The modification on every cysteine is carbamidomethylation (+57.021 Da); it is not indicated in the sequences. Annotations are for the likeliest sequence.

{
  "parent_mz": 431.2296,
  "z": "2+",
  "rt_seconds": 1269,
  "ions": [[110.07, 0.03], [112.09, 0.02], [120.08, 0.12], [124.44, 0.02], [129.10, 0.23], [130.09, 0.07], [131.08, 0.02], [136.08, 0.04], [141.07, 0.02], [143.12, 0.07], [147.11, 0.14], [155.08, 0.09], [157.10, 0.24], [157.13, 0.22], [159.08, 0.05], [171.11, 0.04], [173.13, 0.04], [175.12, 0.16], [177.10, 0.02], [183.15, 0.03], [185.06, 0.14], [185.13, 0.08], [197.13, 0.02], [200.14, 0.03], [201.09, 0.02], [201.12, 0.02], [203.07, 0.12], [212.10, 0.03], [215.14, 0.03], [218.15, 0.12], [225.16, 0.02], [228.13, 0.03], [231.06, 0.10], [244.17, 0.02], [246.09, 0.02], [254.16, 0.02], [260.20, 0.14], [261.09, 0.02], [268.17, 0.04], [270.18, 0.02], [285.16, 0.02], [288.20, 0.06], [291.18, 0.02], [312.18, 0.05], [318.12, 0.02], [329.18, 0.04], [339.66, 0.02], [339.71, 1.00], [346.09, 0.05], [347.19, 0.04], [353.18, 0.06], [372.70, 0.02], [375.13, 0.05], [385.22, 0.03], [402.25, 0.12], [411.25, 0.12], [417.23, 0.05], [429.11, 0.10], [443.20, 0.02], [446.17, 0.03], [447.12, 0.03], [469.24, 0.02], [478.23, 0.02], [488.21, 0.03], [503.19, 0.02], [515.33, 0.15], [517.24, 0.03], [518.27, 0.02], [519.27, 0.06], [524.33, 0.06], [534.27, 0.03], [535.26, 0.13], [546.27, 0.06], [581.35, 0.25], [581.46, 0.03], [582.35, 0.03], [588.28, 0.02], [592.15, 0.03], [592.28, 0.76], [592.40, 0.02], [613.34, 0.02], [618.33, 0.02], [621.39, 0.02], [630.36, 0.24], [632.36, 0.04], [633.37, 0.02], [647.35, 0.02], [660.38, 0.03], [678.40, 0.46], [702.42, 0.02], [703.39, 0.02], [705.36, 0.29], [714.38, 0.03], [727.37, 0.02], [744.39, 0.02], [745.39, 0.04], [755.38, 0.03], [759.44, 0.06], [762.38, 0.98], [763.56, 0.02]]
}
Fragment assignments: a_2 at 129.10, y_1-NH3 at 130.09, y_1 at 147.11, b_2 at 157.10, y_2-H2O at 200.14, y_2-NH3 at 201.12, y_2 at 218.15, int(GLG) at 228.13, int(GGM) at 246.09, b_3 at 270.18, int(GLGG) at 285.16, y_3-H2O at 329.18, y_3 at 347.19, y_7²⁺ at 353.18, int(GGME) at 375.13, y_4 at 478.23, y_5-H2O at 517.24, y_5 at 535.26, y_6 at 592.28, y_7 at 705.36, y_8 at 762.38
Peptide call: VGLGGMEAK
Chance of being right: 0.99
Other contenders: -
Modified residues: none
Formula: C36H64N10O12S
Monoisotopic mass: 860.4426 Da
Matched intensity: 38%
Cleavages seen: 8 of 8
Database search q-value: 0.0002
From protein: Delta-1-pyrroline-5-carboxylate synthase (Aldh18a1, Q9Z110)
Residues: 303-311
Stretches of unproven order: none
Probably mixed in: DDDLNLR/2 at m/z 430.71, with y_1 at 175.12, b_2 at 231.06, y_2 at 288.20, b_3 at 346.09, y_3 at 402.25, y_4 at 515.33, y_5 at 630.36, y_6 at 745.39

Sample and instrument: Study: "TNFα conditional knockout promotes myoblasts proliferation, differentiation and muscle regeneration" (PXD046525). Sample origin: Mus musculus. Recorded for this sample: material: primary myoblasts; genotype: floxed control (Tnf flox); time: 2 days differentiation; extract: nuclear protein fraction. The peptides come from proteins digested with trypsin. Fragment spectra were generated by HCD and measured on Orbitrap Exploris 480.